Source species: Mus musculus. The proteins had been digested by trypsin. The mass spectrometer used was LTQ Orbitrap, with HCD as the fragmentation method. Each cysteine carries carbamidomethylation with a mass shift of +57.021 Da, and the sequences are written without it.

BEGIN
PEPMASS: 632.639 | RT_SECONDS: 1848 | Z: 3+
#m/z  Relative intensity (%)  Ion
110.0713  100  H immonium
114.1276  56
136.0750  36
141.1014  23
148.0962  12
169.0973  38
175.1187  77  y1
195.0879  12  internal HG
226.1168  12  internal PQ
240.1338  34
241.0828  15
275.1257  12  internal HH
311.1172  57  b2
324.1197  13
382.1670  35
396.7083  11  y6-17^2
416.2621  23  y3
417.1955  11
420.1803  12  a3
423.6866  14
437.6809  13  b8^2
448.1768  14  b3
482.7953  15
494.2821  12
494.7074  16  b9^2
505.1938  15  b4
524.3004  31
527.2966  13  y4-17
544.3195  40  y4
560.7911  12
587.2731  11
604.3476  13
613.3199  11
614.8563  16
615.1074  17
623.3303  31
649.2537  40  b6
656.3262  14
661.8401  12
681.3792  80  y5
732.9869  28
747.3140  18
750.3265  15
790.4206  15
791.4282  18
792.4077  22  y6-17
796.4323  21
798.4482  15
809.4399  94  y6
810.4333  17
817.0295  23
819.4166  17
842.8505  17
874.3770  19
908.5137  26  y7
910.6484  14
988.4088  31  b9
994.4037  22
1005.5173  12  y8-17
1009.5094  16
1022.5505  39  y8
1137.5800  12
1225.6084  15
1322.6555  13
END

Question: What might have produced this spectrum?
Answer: [Acetyl]-MHHGSGPQNVQHQLQR (confidence 0.99)

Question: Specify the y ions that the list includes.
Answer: y1, y3, y4, y5, y6, y7 and y8.

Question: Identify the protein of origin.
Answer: E1A-binding protein p400 (Ep400, Q8CHI8), residues 1 to 16.

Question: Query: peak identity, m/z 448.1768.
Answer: It is b3 at m/z 448.1768: the first 3 residues (MHH), charge 1+.